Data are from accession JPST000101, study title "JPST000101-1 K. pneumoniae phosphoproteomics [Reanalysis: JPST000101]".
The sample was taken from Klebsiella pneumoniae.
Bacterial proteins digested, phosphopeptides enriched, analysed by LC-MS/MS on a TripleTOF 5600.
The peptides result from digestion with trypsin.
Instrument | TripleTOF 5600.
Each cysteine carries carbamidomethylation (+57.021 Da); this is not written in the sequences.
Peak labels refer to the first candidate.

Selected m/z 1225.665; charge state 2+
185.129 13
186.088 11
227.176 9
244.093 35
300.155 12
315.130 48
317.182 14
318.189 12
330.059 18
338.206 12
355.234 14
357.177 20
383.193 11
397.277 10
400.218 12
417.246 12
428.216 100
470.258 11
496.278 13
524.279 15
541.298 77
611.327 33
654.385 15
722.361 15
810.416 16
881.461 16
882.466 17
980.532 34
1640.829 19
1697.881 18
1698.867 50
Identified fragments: 185.129 -> b2, 186.088 -> internal AN, 227.176 -> internal LI, 244.093 -> internal DQ, 300.155 -> b3, 315.130 -> internal ADQ, 355.234 -> internal QLI, 357.177 -> internal DQL, 400.218 -> y4-NH3, 417.246 -> y4, 428.216 -> b4, 470.258 -> internal DQLI, 524.279 -> b5-NH3, 541.298 -> b5, 611.327 -> y6, 654.385 -> b6, 722.361 -> y7-NH3, 810.416 -> y8, 881.461 -> y9, 882.466 -> y9 M+1, 980.532 -> y10, 1640.829 -> y17, 1697.881 -> y18
Candidates, best first:
- IADQLIVGGGIANTFVAAQGHNVGK (prob. 0.99)
Modified residues: none
Chemical formula: C108H176N32O33
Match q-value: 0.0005
Precursor neutral mass: 2449.315 Da
Stretches of unproven order: I1-A2, G9-F15, A18-Q19, G20-H21, N22-K25